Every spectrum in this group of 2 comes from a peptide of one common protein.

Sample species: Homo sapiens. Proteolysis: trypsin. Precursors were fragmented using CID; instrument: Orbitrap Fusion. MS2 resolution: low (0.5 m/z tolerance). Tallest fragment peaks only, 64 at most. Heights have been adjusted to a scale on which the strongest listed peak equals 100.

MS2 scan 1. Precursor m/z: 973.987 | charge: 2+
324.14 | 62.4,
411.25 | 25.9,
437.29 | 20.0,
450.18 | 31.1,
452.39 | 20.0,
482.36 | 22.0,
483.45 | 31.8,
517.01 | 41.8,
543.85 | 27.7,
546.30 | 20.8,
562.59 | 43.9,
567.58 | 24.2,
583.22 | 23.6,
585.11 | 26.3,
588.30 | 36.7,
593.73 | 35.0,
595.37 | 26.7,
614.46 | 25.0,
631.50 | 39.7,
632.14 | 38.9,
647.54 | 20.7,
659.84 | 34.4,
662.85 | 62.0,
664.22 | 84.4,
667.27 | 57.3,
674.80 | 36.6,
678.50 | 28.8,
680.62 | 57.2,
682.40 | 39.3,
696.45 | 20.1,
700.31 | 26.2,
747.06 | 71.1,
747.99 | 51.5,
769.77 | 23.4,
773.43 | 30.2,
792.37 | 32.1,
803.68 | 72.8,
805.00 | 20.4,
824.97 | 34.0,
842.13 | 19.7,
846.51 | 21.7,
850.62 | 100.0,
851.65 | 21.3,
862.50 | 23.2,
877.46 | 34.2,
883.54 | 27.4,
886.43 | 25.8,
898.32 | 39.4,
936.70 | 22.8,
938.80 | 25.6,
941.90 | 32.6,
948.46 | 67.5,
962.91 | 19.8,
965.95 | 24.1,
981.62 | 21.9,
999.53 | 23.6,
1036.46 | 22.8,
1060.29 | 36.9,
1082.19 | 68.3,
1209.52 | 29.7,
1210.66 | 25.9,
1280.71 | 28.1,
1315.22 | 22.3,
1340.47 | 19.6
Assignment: IDGPVISESTPIAETIM(ox)AS, secure, 99%
Ions assigned: 324.14 y3+, 437.29 y4+, 482.36 b5+, 595.37 b6+, 667.27 y6+, 682.40 b7+, 898.32 b9+, 948.46 y9+, 999.53 b10+, 1209.52 b12+, 1210.66 b12+ isotope, 1280.71 b13+

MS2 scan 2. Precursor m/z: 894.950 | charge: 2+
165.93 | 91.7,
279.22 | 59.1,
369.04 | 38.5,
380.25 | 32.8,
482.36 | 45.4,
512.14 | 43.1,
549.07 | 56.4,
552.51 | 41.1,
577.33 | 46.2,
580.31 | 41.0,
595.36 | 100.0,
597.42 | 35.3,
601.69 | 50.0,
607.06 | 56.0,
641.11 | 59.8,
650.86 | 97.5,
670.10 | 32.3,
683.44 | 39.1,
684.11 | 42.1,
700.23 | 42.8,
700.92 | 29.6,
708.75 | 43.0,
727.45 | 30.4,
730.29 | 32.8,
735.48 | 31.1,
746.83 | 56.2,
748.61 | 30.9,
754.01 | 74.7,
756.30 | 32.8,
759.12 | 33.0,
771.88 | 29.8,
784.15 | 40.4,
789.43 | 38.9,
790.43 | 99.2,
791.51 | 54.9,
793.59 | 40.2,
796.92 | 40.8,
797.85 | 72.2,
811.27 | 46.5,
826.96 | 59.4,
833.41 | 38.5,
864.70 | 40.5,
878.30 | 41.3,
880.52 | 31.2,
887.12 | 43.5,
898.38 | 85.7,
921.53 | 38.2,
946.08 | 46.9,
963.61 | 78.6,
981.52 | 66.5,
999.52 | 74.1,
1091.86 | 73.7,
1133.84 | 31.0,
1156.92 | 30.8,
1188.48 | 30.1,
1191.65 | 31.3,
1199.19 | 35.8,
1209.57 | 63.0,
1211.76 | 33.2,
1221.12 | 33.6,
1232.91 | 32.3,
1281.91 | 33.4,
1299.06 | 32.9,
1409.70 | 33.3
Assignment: IDGPVISESTPIAETIM(ox), secure, 99%
Ions assigned: 165.93 y1+, 279.22 y2+, 380.25 y3+, 482.36 b5+, 577.33 b6-H2O+, 580.31 y5+, 595.36 b6+, 771.88 y15-H2O++, 790.43 y7+, 791.51 y7+ isotope, 898.38 b9+, 999.52 b10+, 1209.57 b12+, 1409.70 b14+

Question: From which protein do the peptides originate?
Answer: Lamina-associated polypeptide 2, isoforms beta/gamma (TMPO, P42167).

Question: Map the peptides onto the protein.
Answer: IDGPVISESTPIAETIM (270-286), IDGPVISESTPIAETIMAS (270-288).

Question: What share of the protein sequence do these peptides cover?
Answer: Out of 454 residues, 19; that is 4%.